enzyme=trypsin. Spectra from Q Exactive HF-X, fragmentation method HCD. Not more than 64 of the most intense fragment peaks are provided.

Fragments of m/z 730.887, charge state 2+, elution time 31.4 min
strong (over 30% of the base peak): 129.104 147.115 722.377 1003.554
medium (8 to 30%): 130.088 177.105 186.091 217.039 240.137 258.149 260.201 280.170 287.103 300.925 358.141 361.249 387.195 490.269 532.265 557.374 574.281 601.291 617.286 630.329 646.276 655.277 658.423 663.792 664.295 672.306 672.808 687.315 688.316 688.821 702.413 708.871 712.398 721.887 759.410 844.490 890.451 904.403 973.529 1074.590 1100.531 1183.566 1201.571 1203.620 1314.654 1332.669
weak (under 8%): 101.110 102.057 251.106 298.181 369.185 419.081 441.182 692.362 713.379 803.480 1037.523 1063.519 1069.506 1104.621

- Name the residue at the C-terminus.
  K = lysine.

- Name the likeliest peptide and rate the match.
  KEETEGETPVTIK
How sure: firm

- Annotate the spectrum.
  y1 147.115 | y2 260.201 | y3 361.249 | y5 557.374 | y6 658.423 | y8 844.490 | y9 973.529 | y10 1074.590 | y11 1203.620 | y12 1332.669 | b2 258.149 | b3 387.195 | b5 617.286 | b8 904.403 | b10 1100.531 | b11 1201.571 | b11(2+) 601.291 | b12 1314.654 | y1-H2O 129.104 | y1-NH3 130.088 | b2-H2O 240.137 | b3-H2O 369.185 | b11-H2O 1183.566 | a1 101.110 | prec-H2O(2+) 721.887 | prec-NH3(2+) 722.377 | int TPV-H2O 280.170 | int TPV 298.181 | imm. E 102.057

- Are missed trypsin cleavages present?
  1, located after K1.

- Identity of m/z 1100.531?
  It is b10 at m/z 1100.531: the first 10 residues (KEETEGETPV), charge 1+.

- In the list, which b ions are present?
  b2, b3, b5, b8, b10, b11 and b12.